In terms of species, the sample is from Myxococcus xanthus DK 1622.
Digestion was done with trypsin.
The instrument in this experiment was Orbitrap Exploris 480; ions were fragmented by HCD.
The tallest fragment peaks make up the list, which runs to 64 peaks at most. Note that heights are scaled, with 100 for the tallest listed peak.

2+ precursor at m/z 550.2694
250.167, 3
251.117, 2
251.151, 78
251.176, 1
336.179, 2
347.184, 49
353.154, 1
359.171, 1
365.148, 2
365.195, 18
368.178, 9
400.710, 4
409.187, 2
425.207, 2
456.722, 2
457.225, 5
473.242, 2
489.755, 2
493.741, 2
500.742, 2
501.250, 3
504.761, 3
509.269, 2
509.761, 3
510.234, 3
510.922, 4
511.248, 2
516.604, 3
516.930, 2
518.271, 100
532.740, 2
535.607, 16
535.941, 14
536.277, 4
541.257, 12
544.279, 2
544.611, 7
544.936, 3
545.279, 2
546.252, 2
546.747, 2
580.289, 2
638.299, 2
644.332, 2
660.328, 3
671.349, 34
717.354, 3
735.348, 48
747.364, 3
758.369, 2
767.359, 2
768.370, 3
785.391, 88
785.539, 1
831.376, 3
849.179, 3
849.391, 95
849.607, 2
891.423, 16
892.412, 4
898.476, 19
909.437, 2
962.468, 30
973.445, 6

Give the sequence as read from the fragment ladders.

The 2+ precursor at m/z 550.2694 corresponds to a neutral mass of 1098.524 Da.

The y ladder begins at 19.018 (water plus a proton) and is read from the C-terminus:
y? 409.187: +390.169 = an unresolved gap
y? 510.234: +101.047 = T
y? 638.299: +128.065 = Q
y? 735.348: +97.049 = P
y? 849.391: +114.043 = N
y? 962.468: +113.077 = L/I
Taking the last y ion from MH+ leaves 137.06 = H

b ladder, starting at 1.007 for a proton, read from the N-terminus:
b2 251.151: +250.144 = a mass that would fit H + L/I
b3 365.195: +114.044 = N

These steps get as far as HLNPQT{390.169}, leaving the gaps open. Leu and Ile weigh the same, so both are written L.

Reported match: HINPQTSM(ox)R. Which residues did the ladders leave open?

Gap 390.169 -> SM(ox)R (390.169)
Its calculated mass is 1098.524 Da, and the precursor gives 1098.524.

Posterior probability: 99%
Identified fragments:
ion	m/z
y(3)	409.187
y(4)	510.234
y(5)	638.299
y(6)	735.348
y(6)++	368.178
y(7)	849.391
y(8)	962.468
b(2)	251.151
b(3)	365.195
y(6)-CH4SO	671.349
y(6)-CH4SO++	336.179
y(6)-H2O++	359.171
y(7)-CH4SO	785.391
y(7)-H2O	831.376
y(8)-CH4SO	898.476
b(3)-H2O	347.184
prec-CH4SO++	518.271